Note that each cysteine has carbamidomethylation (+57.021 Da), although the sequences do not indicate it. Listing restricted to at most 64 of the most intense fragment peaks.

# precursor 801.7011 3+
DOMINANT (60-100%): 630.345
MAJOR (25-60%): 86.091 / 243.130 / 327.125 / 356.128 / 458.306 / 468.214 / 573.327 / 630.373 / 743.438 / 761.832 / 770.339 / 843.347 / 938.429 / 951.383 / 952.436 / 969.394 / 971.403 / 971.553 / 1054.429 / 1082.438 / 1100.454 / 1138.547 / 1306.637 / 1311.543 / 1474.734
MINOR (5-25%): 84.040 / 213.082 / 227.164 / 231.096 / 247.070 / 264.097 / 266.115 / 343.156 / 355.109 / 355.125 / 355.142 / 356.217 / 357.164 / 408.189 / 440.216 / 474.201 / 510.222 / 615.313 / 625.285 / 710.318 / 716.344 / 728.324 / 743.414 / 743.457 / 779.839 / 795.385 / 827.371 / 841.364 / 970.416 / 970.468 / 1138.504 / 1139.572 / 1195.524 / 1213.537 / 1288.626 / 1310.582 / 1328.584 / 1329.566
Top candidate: EENLSMHQMLDQTLLELNNM (prob. 90%)
Modifications: none
Molecular formula: C99H163N27O36S3
Error: -4.2 ppm
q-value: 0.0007
Observed mass: 2402.081 Da
Order taken from the database: E1-H7, Q12-N18, N19-M20
Peak labels: 231.096 (a2), 247.070 (y2-NH3), 264.097 (y2), 355.125 (b3-H2O), 356.217 (internal-LLE), 468.214 (b4-H2O), 474.201 (y4-NH3), 770.339 (b13-H2O²⁺), 827.371 (b14-NH3²⁺), 841.364 (b7), 951.383 (b8-H2O), 969.394 (b8), 1082.438 (b9-H2O), 1100.454 (b9), 1195.524 (b10-H2O), 1213.537 (b10), 1311.543 (b11-NH3), 1328.584 (b11)

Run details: Taxonomy: Homo sapiens. Sample details: strain: 201B7 induced pluripotent stem cell line (passage 32); material: cell lysate tryptic digest. The digesting enzyme was trypsin. Instrument | TripleTOF 5600.